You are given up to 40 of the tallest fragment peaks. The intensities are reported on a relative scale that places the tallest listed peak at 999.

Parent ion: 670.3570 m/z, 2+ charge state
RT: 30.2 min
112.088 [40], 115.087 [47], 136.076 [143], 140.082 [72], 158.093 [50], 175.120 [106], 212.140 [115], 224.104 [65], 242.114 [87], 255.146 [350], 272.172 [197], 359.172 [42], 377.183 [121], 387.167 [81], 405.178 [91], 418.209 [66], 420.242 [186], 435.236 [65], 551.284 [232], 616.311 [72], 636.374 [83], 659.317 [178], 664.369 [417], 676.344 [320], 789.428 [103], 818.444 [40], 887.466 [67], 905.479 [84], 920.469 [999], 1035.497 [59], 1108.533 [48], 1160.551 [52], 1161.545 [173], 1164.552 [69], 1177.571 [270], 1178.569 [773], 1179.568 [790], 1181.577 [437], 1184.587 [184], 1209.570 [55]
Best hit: (tmtpro)-DMLPGSYPR
Posterior probability: 0.99
Other candidates: none found
Theoretical neutral mass: 1338.6927 Da
Intensity explained: 53%
Bond coverage: 7 of 8
Order not shown by the fragments: P4-G5
Assigned peaks: 920.469 y8+ | 664.369 b3+ | 255.146 y2-NH3+ | 676.344 y6+ | 551.284 b2+ | 272.172 y2+ | 420.242 b1+ | 659.317 y6-NH3+ | 136.076 immonium Y | 175.120 y1+ | 789.428 y7+ | 405.178 internal PGSY | 242.114 internal PGS | 905.479 b6+ | 636.374 a3+ | 887.466 b6-H2O+ | 418.209 y3-NH3+ | 224.104 internal PGS-H2O | 435.236 y3+ | 158.093 y1-NH3+ | 112.088 immonium R-NH3 | 818.444 b5+

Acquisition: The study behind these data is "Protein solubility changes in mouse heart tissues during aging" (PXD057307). The sample was sourced from Mus musculus. Recorded for this sample: material: heart tissue; fraction: 31. The digest was prepared with trypsin. Fragmentation by HCD; spectra measured on Q Exactive HF.